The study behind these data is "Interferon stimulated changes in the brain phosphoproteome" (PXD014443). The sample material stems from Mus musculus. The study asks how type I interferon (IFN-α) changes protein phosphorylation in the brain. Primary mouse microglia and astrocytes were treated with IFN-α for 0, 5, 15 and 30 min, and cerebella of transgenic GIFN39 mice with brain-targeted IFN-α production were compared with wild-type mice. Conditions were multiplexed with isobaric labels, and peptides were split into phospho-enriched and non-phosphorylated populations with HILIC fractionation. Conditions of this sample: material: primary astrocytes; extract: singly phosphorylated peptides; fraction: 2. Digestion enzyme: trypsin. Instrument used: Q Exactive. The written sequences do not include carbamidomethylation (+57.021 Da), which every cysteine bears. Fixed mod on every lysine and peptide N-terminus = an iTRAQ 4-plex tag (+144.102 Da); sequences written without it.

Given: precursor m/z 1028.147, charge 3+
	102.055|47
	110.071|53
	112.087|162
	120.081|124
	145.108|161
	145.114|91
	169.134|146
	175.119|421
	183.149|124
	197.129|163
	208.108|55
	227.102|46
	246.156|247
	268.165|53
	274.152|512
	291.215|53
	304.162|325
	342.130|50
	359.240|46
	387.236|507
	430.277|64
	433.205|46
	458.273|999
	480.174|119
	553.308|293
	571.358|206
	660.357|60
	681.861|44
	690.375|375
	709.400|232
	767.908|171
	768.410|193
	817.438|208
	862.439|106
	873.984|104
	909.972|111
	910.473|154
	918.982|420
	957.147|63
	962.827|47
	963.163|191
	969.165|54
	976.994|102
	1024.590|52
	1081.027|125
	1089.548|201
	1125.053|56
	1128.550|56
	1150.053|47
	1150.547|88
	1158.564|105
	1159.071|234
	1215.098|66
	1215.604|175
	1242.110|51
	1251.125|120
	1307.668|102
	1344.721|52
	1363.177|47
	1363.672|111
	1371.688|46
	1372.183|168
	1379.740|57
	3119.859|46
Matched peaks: 175.12 = y1, 304.16 = y2, 433.21 = y3, 1379.74 = y9, 690.38 = y9++, 862.44 = y12++, 918.98 = y13++, 1089.55 = y16++, 274.15 = b1, 387.24 = b2, 458.27 = b3, 571.36 = b4, 681.86 = y9-NH3++, 909.97 = y13-H2O++, 910.47 = y13-NH3++, 1081.03 = y16-NH3++, 246.16 = a1, 359.24 = a2, 430.28 = a3, 227.10 = internal PE, 342.13 = internal PED, 102.06 = imm(E), 112.09 = imm(R-NH3), 120.08 = imm(F), 145.11 = tag ion
Putative peptide: ELALS[Phospho]S[Phospho]PEDLTQDFEELKREER
Est. probability: 0.99
Modified residues: phosphorylation on S5 and phosphorylation on S6
Chemical formula: C120[13C]6H206N32[15N]2O51P2
Theoretical neutral mass: 3081.4188 Da
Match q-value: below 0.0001
Residues the ladder does not order: P7-D9, T11-D13, F14-R19